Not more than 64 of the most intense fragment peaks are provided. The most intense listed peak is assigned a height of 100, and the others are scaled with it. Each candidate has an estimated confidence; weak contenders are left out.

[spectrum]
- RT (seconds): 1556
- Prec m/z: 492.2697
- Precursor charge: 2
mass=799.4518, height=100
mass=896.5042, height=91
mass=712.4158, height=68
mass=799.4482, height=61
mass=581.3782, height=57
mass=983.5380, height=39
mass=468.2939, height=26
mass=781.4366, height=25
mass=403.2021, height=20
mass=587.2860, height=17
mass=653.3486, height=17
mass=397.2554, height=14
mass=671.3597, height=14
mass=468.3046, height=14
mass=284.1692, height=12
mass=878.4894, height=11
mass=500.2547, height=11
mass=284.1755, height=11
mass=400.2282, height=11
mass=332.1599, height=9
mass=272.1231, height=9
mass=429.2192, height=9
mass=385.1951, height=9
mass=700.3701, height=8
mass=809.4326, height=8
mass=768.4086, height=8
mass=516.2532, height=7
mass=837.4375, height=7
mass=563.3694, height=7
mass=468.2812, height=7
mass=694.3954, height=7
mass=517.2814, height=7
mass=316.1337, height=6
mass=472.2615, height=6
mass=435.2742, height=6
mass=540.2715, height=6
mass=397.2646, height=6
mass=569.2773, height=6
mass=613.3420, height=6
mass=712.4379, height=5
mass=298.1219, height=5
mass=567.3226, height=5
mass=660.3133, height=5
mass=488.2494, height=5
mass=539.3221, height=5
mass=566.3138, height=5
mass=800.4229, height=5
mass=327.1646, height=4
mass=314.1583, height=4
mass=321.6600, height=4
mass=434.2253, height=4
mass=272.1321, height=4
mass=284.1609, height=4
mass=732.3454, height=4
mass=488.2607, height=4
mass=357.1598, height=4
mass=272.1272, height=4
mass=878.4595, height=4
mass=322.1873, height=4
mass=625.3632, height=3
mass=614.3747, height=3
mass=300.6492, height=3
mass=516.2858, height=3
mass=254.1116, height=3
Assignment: SPSMLAIHK
Confidence in the match: firm, 99%
Close rivals: none in contention
Precursor error: -2.2 ppm
Explained intensity: 63%
Bond coverage: 8 of 8
Source protein: Insulinase family protein (D1632_00705, A0A3M7LG34)
Organism: Chryseobacterium nematophagum
Interpreted peaks:
* 254.1116 = b3-18
* 272.1231 = b3
* 284.1692 = y2
* 298.1219 = int PSM-18
* 316.1337 = int PSM
* 322.1873 = int AIH
* 397.2554 = y3
* 400.2282 = y7^2
* 403.2021 = int SMLA
* 429.2192 = int PSML
* 435.2742 = int LAIH
* 468.2939 = y4
* 500.2547 = int PSMLA
* 516.2532 = b5
* 569.2773 = b6-18
* 581.3782 = y5
* 587.2860 = b6
* 613.3420 = int PSMLAI
* 700.3701 = b7
* 712.4158 = y6
* 781.4366 = y7-18
* 799.4482 = y7
* 809.4326 = a8
* 837.4375 = b8
* 878.4894 = y8-18
* 896.5042 = y8
* 983.5380 = parent

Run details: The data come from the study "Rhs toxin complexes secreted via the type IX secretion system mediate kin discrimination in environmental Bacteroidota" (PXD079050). The analysed material came from Chryseobacterium nematophagum. Sample details: material: culture supernatant (secreted proteins); genotype: wild type; time: overnight culture; extract: TCA precipitation. Proteolysis: trypsin. The spectra were recorded on timsTOF HT.